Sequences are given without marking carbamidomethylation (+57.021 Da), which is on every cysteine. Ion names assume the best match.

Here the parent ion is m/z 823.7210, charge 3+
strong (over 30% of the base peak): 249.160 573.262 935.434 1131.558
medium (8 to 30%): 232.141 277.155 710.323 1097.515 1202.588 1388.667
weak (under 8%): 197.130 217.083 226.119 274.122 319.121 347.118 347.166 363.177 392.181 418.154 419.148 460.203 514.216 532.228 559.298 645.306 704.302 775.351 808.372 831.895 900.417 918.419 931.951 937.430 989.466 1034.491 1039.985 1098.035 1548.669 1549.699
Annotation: 232.141 = y2 | 347.166 = y3 | 573.262 = y5 | 710.323 = y6 | 935.434 = y8 | 1034.491 = y9 | 1131.558 = y10 | 1202.588 = y11 | 1388.667 = y12 | 277.155 = b2 | 392.181 = b3 | 808.372 = b7 | 918.419 = y8-17 | 249.160 = a2 | 197.130 = internal PV | 217.083 = internal DT | 226.119 = internal PQ | 274.122 = internal LC | 319.121 = internal CW-28 | 347.118 = internal CW | 363.177 = internal PQH | 418.154 = internal CWA | 460.203 = internal LCW | 559.298 = internal PVPQH | 704.302 = internal PQHPED
Call: YLDTDSLLCWAPVPQHPEDGR
Posterior probability: 99%
Molecular formula: C109H161N29O35S
Theoretical neutral mass: 2468.1431 Da
Precursor mass error: -0.8 ppm
Explained intensity: 86%
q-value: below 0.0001
Species: Sordaria macrospora
Precursor neutral mass: 2468.141 Da

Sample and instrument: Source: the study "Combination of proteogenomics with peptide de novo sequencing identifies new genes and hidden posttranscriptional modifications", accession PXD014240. The sample is from Sordaria macrospora. The sample: strain: R19027 (wild type); genotype: wild type; genome: PRJNA391581; material: mycelium; time: 7 days; medium: BMM liquid medium; method: trypsin digestion, pH 8. The enzyme used for digestion was trypsin.